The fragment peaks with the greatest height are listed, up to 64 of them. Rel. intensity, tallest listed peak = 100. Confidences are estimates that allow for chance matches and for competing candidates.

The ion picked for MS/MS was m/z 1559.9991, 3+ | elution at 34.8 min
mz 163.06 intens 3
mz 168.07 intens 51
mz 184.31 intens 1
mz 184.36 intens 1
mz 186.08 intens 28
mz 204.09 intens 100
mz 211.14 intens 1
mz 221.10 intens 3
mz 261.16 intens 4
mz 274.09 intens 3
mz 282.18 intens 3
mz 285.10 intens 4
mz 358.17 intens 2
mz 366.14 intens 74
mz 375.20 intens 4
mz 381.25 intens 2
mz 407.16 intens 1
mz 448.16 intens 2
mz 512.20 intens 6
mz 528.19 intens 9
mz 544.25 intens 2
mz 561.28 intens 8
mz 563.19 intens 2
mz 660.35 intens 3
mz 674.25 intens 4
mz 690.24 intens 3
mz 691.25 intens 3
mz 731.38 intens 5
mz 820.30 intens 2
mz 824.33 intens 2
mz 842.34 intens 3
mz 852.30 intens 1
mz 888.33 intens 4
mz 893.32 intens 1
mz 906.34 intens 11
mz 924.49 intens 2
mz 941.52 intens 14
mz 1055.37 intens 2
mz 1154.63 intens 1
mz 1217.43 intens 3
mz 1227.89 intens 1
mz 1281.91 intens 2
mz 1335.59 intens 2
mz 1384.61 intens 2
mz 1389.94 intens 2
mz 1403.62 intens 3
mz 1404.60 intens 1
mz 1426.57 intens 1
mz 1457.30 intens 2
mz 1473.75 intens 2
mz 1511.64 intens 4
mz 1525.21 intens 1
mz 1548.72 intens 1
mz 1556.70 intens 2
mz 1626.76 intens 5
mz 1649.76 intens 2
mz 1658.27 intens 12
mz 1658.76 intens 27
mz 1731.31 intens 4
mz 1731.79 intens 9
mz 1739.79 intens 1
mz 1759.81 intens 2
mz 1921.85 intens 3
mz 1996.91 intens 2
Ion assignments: no ion series assigned
Rank 1: unknown
Precursor neutral mass: 4676.975 Da

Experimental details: Digestion enzyme: trypsin. Fragmentation = HCD.